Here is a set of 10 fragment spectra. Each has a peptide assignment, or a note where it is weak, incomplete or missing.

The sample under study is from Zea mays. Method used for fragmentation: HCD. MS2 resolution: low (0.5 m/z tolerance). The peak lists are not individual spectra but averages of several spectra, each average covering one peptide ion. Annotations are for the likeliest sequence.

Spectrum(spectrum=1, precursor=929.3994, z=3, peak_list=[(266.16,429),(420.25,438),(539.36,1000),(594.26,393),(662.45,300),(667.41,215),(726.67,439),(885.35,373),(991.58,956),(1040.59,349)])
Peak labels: 1040.59 y20++; 266.16 b3; 594.26 b7; 420.25 b5-H2O; 991.58 y20-H3PO4++ or y19++
Top hit: AHGTAVGLPSDDDMGNS[Phospho]EVGHN[Deamidated]ALGAGR
Conf.: doubtful, 25%
Alternatives: AHGTAVGLPSDDDMGN[Deamidated]S[Phospho]EVGHNALGAGR, doubtful, 20%; AHGTAVGLPS[Phospho]DDDMGNSEVGHN[Deamidated]ALGAGR, doubtful, 10%
The fragments leave the site open.

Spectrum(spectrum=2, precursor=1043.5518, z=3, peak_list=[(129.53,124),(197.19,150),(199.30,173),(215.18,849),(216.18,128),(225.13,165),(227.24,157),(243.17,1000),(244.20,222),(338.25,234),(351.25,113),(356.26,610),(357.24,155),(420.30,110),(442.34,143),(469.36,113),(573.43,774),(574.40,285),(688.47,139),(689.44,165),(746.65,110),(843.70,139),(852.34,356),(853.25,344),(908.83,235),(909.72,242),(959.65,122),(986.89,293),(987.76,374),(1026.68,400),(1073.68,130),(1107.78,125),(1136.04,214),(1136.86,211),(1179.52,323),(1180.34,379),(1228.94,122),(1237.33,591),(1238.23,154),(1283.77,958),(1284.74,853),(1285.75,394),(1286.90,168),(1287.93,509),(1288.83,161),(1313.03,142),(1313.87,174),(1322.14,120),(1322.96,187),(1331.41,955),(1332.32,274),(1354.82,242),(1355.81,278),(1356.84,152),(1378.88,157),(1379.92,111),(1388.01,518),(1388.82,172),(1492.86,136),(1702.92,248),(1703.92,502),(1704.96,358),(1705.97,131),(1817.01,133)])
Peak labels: 442.34 y4; 573.43 y5; 688.47 y6; 959.65 y9; 1073.68 y10; 1283.77 y12; 1354.82 y13; 746.65 y14++; 1703.92 y16; 852.34 y16++; 1817.01 y17; 908.83 y17++; 986.89 y19++; 1107.78 y21++; 1179.52 y23++; 243.17 b2; 356.26 b3; 469.36 b4; 843.70 y16-H2O++; 225.13 b2-H2O; 338.25 b3-H2O; 215.18 a2; 1136.04 y22++ or b22++; 357.24 b3 isotope; 574.40 y5 isotope; 1284.74 y12 isotope; 1704.96 y16 isotope
Top hit: EIILSTNSGQIGVLPN[Deamidated]HAPINTAVDMGPLR
Conf.: tentative, 55%
Alternatives: EIILSTNSGQIGVLPNHAPIN[Deamidated]TAVDMGPLR, tentative, 40%
The fragments leave the site open.

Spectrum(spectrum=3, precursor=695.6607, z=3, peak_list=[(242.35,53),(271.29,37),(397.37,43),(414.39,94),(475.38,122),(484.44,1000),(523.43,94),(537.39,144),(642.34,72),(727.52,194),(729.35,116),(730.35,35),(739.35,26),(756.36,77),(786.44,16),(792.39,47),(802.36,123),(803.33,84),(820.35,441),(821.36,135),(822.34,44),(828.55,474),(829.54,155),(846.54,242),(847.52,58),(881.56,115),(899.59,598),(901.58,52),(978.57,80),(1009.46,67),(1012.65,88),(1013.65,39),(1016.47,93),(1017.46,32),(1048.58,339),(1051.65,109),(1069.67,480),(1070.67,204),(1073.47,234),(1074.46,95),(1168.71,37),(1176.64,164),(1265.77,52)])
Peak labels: 484.44 y4; 727.52 y6; 828.55 y7; 899.59 y8; 1012.65 y9; 1069.67 y10; 1168.71 y11; 1265.77 y12; 820.35 b6; 1016.47 b8; 1073.47 b9; 537.39 b9++; 271.29 y2-NH3; 881.56 y8-H2O; 1051.65 y10-H2O; 642.34 b5-H2O; 802.36 b6-H2O; 821.36 b6 isotope; 829.54 y7 isotope; 1013.65 y9 isotope; 1017.46 b8 isotope; 1070.67 y10 isotope; 1074.46 b9 isotope
Top hit: C[Carbamidomethyl]HM[Oxidation]NTC[Carbamidomethyl]PVGIATQDPVLR
Conf.: confident, 99%
Alternatives: none in contention

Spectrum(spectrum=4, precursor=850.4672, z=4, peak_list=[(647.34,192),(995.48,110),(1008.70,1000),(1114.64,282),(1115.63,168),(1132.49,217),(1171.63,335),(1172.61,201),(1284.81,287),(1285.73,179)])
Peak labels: 995.48 y9; 1132.49 y10; 1008.70 y18++; 1171.63 b12; 1114.64 b11 or y20++; 1284.81 y24++ or b13; 1172.61 b12 isotope
Top hit: AVALLPEHALVGLVTFGTQVHLHELGFSDLSK
Conf.: tentative, 60%
Alternatives: none in contention

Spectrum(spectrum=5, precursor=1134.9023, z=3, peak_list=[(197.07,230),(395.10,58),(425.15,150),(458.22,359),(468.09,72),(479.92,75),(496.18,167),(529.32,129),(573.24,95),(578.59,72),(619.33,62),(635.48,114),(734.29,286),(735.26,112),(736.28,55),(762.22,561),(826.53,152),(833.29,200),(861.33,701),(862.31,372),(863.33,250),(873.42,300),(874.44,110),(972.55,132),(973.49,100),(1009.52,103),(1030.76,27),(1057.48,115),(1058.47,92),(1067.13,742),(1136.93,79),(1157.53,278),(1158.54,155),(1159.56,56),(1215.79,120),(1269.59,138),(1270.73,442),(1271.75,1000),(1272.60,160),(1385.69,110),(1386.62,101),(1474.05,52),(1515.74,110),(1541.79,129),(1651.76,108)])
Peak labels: 458.22 y4; 573.24 y5; 873.42 y8; 972.55 y9; 1158.54 y11; 1386.62 y13; 1515.74 y14; 425.15 b4; 496.18 b5; 762.22 b7; 861.33 b8; 479.92 b9++; 1057.48 b10; 529.32 b10++; 1269.59 b12; 635.48 b12++; 734.29 a7; 833.29 a8; 1271.75 y24++ or y12; 862.31 b8 isotope; 874.44 y8 isotope; 973.49 y9 isotope; 1058.47 b10 isotope; 1159.56 y11 isotope
Top hit: ASEHAEHVPVVIPIAAEHEDLN[Deamidated]AVGNEDALVR
Conf.: fairly confident, 90%
Alternatives: ASEHAEHVPVVIPIAAEHEDLNAVGN[Deamidated]EDALVR, doubtful, 5%
The fragments leave the site open.

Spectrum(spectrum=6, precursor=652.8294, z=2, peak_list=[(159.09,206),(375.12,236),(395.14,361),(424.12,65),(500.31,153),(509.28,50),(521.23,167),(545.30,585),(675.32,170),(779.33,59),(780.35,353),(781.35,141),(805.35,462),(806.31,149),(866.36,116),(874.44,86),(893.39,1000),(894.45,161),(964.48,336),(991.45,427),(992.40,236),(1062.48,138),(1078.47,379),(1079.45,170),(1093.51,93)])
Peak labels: 375.12 y3; 545.30 y5; 805.35 y7; 991.45 y9; 1078.47 y10; 500.31 b5; 874.44 y8-H2O; 395.14 b4-H2O; 806.31 y7 isotope; 992.40 y9 isotope; 1079.45 y10 isotope
Top hit: [Acetyl]-ALSVSMEGIEAR
Conf.: fairly confident, 90%
Alternatives: none in contention

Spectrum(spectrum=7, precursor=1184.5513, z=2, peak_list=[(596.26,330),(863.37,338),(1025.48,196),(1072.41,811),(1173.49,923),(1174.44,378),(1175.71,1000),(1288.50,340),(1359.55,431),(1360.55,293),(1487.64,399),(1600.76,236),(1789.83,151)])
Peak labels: 596.26 y4; 1072.41 y8; 1173.49 y9; 1288.50 y10; 1359.55 y11; 1487.64 y12; 1600.76 y13; 863.37 b8-H2O; 1175.71 precursor-H2O++; 1174.44 y9 isotope; 1360.55 y11 isotope
Top hit: AEEHLSTLQADTPYSEFHHR
Conf.: fairly confident, 90%
Alternatives: none in contention

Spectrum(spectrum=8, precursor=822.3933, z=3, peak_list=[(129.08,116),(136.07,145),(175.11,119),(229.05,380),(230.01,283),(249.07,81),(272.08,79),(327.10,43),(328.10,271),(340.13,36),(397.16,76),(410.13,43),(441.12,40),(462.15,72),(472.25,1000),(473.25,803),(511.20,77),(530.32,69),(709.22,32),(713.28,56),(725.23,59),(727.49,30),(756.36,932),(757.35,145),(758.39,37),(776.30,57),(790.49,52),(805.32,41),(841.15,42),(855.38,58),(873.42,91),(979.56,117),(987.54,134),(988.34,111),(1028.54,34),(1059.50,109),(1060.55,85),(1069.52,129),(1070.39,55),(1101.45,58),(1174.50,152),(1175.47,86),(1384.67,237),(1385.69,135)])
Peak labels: 397.16 y3; 873.42 y7; 1059.50 y9; 530.32 y9++; 1174.50 y10; 1384.67 y12; 462.15 y12+++; 1069.52 y18++; 713.28 y18+++; 229.05 b2; 328.10 b3; 441.12 b7++; 129.08 y1-H2O; 855.38 y7-H2O; 136.07 Y immonium; 1060.55 y9 isotope; 1385.69 y12 isotope
Top hit: DIVYM[Oxidation]ENAEPIN[Deamidated]GEHPEILHK
Conf.: confident, 99%
Alternatives: none in contention

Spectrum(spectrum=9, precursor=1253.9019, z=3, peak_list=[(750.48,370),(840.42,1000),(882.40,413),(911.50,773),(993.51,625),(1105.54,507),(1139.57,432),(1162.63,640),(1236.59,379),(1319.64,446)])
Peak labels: 1105.54 y9; 840.42 b7; 911.50 b8
Top hit: ETTLEHEATM[Oxidation]SATPVN[Deamidated]TQVQDQEPLEEIEDTEK
Conf.: doubtful, 15%
Alternatives: ETTLEHEATM[Oxidation]SATPVNTQVQDQ[Deamidated]EPLEEIEDTEK, doubtful, 15%; ETTLEHEATM[Oxidation]SATPVNTQVQ[Deamidated]DQEPLEEIEDTEK, doubtful, 15%; ETTLEHEATM[Oxidation]SATPVNTQ[Deamidated]VQDQEPLEEIEDTEK, doubtful, 15%
The fragments leave the site open.

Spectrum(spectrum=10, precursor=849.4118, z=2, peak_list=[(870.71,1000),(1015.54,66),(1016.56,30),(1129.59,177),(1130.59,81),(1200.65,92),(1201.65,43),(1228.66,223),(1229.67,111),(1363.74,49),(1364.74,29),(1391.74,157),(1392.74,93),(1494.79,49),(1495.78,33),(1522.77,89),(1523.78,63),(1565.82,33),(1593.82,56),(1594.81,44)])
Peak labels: 1522.77 y13-NH3
Top hit: ASAELSREENVYMAK
Conf.: tentative, 60%
Alternatives: none in contention